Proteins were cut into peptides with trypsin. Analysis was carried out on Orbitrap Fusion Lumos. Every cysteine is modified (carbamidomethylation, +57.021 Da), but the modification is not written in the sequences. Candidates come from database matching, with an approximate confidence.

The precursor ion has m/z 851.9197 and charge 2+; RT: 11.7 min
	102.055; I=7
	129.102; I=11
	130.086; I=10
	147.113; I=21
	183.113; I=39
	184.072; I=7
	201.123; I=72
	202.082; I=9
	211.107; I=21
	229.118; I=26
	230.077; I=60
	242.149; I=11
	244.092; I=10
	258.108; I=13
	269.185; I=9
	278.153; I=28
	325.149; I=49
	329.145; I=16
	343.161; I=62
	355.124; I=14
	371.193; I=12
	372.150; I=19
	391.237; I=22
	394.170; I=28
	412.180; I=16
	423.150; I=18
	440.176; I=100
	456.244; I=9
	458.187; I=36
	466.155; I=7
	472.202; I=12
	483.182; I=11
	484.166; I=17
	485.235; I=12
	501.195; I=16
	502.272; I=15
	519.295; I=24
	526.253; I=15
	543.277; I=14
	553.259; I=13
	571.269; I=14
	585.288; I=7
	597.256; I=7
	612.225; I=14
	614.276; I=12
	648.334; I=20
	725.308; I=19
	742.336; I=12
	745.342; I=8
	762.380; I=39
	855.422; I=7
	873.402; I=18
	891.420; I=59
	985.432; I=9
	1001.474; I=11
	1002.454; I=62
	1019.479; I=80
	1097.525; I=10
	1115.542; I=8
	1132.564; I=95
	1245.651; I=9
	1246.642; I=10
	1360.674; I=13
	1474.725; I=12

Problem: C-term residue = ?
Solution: That is lysine (K).

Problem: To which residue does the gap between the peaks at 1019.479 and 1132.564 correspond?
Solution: The gap amounts to 113.085; the matching residue is leucine or isoleucine (L/I) at residue mass 113.084.

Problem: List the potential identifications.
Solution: EVNDLLQENEQLMK
Certainty: 99%

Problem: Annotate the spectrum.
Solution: 147.113 y1 +K, 278.153 y2 +M, 391.237 y3 +L, 519.295 y4 +Q, 648.334 y5 +E, 762.380 y6 +N, 891.420 y7 +E, 1019.479 y8 +Q, 1132.564 y9 +L, 1245.651 y10 +L, 1360.674 y11 +D, 1474.725 y12 +N, 229.118 b2 +EV, 343.161 b3 +N, 458.187 b4 +D, 571.269 b5 +L, 129.102 y1-H2O, 130.086 y1-NH3, 502.272 y4-NH3, 1001.474 y8-H2O, 1002.454 y8-NH3, 1115.542 y9-NH3, 211.107 b2-H2O, 325.149 b3-H2O, 440.176 b4-H2O, 553.259 b5-H2O, 102.055 a1, 201.123 a2, 543.277 a5, 202.082 int(ND-CO), 230.077 int(ND), 242.149 int(LQ), 244.092 int(EN), 258.108 int(QE), 329.145 int(VND), 371.193 int(LQE), 372.150 int(QEN), 456.244 int(NDLL), 485.235 int(LQEN), 501.195 int(QENE)

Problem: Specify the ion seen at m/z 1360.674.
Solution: For m/z 1360.674, the assignment is y11: the last 11 residues (DLLQENEQLMK), charge 1+.

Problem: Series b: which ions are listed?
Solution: b2, b3, b4 and b5.